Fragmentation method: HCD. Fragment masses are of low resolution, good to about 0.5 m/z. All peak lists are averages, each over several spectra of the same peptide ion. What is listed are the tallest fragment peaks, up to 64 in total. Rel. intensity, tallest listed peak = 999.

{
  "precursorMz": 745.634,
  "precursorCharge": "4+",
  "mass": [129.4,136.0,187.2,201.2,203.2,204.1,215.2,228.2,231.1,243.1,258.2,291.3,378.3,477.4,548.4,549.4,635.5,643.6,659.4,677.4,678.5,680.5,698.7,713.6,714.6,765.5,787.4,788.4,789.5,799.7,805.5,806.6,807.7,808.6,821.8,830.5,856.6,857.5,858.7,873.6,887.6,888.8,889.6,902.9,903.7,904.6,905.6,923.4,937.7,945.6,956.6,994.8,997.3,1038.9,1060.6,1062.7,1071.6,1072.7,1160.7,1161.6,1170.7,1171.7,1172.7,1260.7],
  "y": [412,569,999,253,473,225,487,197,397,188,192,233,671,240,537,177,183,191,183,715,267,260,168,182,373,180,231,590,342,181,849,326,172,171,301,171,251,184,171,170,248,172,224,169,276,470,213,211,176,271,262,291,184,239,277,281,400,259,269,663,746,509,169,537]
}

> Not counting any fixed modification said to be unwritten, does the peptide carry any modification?
No reportable modification.

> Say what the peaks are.
mz,ion
291.3,y3
378.3,y4
477.4,y5
548.4,y6
677.4,y7
805.5,y8
904.6,y9
1062.7,y11
889.6,y24^3
215.2,b2
956.6,b8
1071.6,b9
1170.7,b10
821.8,b14^2
902.9,b15^2
1038.9,b18^2
659.4,y7-H2O
787.4,y8-H2O
788.4,y8-NH3
887.6,y9-NH3
680.5,b6-H2O
187.2,a2 or y2-NH3
698.7,b6 or b12-H2O^2
136.0,imm Y
549.4,y6+i
678.5,y7+i
789.5,y8-NH3+i
806.6,y8+i
888.8,y9-NH3+i
1072.7,b9+i
1171.7,b10+i

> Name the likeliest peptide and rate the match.
#1 TIVDLREEDVKDDLYLSAVQEAVSSGK (confidence 99%)

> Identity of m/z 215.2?
That peak, m/z 215.2, is b2: the first 2 residues (TI), charge 1+.

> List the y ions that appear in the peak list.
y3, y4, y5, y6, y7, y8, y9, y11 and y24.

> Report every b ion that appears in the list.
b2, b8, b9, b10, b14, b15 and b18.